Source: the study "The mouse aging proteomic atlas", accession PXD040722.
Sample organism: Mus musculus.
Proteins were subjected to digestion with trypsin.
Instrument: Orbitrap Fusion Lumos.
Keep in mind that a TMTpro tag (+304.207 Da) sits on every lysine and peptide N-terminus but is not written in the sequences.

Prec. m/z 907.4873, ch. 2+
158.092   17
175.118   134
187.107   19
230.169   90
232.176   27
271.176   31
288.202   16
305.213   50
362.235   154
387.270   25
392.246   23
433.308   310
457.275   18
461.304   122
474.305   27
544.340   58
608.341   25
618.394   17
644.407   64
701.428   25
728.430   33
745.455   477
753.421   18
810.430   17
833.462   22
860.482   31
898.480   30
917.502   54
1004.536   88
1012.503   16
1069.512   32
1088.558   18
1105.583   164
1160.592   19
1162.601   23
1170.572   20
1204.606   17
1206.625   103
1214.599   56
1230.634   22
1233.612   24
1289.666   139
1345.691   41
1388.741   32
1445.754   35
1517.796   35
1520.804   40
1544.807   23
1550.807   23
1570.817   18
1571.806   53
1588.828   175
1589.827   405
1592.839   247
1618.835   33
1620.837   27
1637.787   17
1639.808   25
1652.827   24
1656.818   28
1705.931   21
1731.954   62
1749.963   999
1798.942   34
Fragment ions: 175.118 (y1 +R), 288.202 (y2 +I), 387.270 (y3 +V), 474.305 (y4 +S), 644.407 (y6 +GL), 745.455 (y7 +T), 860.482 (y8 +D), 917.502 (y9 +G), 1004.536 (y10 +S), 1105.583 (y11 +T), 1206.625 (y12 +T), 362.235 (b1 +G), 461.304 (b2 +V), 608.341 (b3 +M(+15.99)), 810.430 (b5 +TT), 1069.512 (b8 +SGD), 158.092 (y1-NH3), 271.176 (y2-NH3), 457.275 (y4-NH3), 728.430 (y7-NH3), 1088.558 (y11-NH3), 1289.666 (y13-CH4SO), 1388.741 (y14-CH4SO), 544.340 (b3-CH4SO), 833.462 (b6-CH4SO), 433.308 (a2), 898.480 (precursor-H2O++), 305.213 (tag ion)
Proposed peptide: GVM(+15.99)TTSGDTGLSVIR
Certainty: very high, 99%
Molecular formula: C69[13C]7H133N19[15N]2O27S | Monoisotopic mass: 1812.9576 Da | Precursor error: +1.3 ppm | Matched intensity: 45% | Backbone bonds with an ion: 13 of 14 | Organism: Mus musculus | Neutral mass: 1812.960 Da | Residues the ladder does not order: G10-L11